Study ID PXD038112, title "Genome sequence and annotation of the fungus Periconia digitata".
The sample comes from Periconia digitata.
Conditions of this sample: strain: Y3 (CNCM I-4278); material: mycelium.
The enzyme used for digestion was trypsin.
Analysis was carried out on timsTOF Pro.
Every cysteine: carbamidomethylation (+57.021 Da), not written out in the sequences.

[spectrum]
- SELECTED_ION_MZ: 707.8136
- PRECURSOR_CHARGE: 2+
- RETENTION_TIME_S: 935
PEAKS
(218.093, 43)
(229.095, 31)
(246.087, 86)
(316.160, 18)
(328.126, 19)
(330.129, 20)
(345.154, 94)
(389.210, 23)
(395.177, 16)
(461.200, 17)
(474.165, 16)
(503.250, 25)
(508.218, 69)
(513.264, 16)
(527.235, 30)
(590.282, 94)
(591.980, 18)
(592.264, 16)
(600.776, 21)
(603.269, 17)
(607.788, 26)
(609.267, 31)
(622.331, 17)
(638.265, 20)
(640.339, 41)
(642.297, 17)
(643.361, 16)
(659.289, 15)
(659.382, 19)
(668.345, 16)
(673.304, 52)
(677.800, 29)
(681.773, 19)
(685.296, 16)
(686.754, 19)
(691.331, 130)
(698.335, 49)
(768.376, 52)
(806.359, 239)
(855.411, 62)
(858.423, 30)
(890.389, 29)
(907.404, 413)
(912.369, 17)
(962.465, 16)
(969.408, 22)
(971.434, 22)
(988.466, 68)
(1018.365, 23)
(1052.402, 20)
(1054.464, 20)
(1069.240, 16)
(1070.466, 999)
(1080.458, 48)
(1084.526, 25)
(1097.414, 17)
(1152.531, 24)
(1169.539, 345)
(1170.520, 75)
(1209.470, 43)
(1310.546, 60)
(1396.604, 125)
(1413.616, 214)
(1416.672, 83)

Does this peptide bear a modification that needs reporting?
No modifications to list.

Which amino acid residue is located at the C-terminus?
Arginine (R)

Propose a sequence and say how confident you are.
NMVYTDTSNVDR
Chance of being right: 99%

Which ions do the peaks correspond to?
y3 +VDR (389.210); y4 +N (503.250); y5 +S (590.282); y6 +T (691.331); y7 +D (806.359); y8 +T (907.404); y9 +Y (1070.466); y10 +V (1169.539); b2 +NM (246.087); b3 +V (345.154); b4 +Y (508.218); b5 +T (609.267); b8 +DTS (912.369); y8-17 (890.389); b3-17 (328.126); a2 (218.093)

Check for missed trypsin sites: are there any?
Zero.

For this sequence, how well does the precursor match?
Computed m/z 707.8170, giving -4.8 ppm error.